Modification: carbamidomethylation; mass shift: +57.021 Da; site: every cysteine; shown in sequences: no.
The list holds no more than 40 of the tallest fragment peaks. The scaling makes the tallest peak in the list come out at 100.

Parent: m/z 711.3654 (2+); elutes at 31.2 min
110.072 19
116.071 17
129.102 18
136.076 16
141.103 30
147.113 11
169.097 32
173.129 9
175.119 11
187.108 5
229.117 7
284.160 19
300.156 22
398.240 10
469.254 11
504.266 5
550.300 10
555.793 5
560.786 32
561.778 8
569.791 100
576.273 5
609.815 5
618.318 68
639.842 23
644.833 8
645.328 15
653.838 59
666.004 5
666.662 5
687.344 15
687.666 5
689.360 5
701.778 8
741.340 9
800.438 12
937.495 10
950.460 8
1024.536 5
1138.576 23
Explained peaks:
imm. H: 110.072
y1: 116.071
y2-H2O: 169.097
y2: 187.108
b2: 229.117
y3: 284.160
b3: 300.156
b8++: 469.254
b5: 550.300
b10-H2O++: 560.786
b10++: 569.791
b11-NH3++: 609.815
b11++: 618.318
b12-H2O++: 644.833
b12-NH3++: 645.328
b12++: 653.838
b6: 687.344
b7: 800.438
b8: 937.495
b9: 1024.536
b10: 1138.576
Proposed sequence: IDAIHHLHSNPAP
P(correct): 99%
Calculated mass: 1420.7211 Da
Intensity explained: 71%
Backbone bonds with an ion: 10 of 12
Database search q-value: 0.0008

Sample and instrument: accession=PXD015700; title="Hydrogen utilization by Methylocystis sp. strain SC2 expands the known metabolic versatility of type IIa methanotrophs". Source organism: Methylocystis hydrogenophila. Sample conditions: strain: SC2; material: cells. Protein cleavage by trypsin. The instrument was Q Exactive.